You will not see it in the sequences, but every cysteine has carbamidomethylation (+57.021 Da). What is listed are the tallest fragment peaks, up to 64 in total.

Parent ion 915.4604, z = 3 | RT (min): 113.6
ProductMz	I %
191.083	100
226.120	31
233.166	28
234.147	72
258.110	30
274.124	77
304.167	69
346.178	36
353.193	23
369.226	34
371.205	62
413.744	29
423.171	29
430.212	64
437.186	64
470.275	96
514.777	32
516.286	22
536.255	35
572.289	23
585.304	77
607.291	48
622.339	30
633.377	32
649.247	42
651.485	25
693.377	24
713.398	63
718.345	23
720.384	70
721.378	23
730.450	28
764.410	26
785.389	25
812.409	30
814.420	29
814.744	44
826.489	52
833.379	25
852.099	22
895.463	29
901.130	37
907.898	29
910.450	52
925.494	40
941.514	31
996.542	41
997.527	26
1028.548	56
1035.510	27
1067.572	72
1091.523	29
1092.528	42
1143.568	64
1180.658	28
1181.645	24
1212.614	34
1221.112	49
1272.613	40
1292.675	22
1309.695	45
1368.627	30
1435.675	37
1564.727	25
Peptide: (carb)-FISGLNHLAALEYEDSDIKDVHSK (about even)
Matched peaks: 234.147: y2+, 371.205: y3+, 470.275: y4+, 585.304: y5+, 713.398: y6+, 826.489: y7+, 413.744: y7++, 941.514: y8+, 1028.548: y9+, 514.777: y9++, 1143.568: y10+, 572.289: y10++, 1272.613: y11+, 1435.675: y12+, 718.345: y12++, 1564.727: y13+, 910.450: y16++, 1035.510: y18++, 1092.528: y19++, 1221.112: y22++, 852.099: y23+++, 191.083: b1+, 304.167: b2+, 812.409: b7+, 925.494: b8+, 996.542: b9+, 1067.572: b10+, 1180.658: b11+, 1309.695: b12+, 353.193: y3-H2O+, 1212.614: y22-NH3++, 430.212: b4-H2O+, 1292.675: b12-NH3+

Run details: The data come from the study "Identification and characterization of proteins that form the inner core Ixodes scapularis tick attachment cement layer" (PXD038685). Species in the dataset: Ixodes scapularis and Oryctolagus cuniculus. Laser-captured cement from skin cryosections extracted in urea buffer, reduced (TCEP), alkylated (iodoacetamide), trypsin-digested in solution; nanoflow reversed-phase C18 LC-MS/MS on Easy NanoLC II with Q Exactive, searched against tick and rabbit proteins. Recorded for this sample: extract: urea protein extract, trypsin digest. Cleavage enzyme: trypsin. Data were collected on Q Exactive HF.